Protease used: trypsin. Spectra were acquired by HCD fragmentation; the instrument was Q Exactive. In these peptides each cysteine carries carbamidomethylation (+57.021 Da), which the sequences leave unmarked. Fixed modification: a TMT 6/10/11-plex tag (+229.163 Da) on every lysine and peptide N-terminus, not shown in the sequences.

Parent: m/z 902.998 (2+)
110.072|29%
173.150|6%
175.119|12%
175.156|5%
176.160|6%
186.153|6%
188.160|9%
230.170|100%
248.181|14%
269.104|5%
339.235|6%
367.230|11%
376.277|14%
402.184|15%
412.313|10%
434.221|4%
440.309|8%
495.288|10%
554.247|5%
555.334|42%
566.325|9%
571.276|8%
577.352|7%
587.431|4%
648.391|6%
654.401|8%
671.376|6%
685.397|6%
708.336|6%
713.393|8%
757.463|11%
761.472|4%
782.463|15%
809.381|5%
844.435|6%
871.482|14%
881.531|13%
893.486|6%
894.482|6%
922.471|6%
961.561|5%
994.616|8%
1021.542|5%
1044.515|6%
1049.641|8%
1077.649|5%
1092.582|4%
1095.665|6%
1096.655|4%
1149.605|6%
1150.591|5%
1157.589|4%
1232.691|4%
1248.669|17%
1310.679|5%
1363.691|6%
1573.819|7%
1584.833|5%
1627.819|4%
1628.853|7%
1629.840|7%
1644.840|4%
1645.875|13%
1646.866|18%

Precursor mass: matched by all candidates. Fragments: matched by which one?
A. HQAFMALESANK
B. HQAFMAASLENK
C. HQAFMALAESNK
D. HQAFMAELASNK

D (HQAFMAELASNK).

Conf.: 99%
Labelled peaks:
230.170,intact tag
110.072,imm. H
376.277,y1
367.230,b1
495.288,b2
566.325,b3
713.393,b4
577.352,y3
339.235,a1
1044.515,b7
844.435,b5
894.482,p-NH3++
648.391,y4
685.397,a4
961.561,y7
761.472,y5
1092.582,y8
1157.589,b8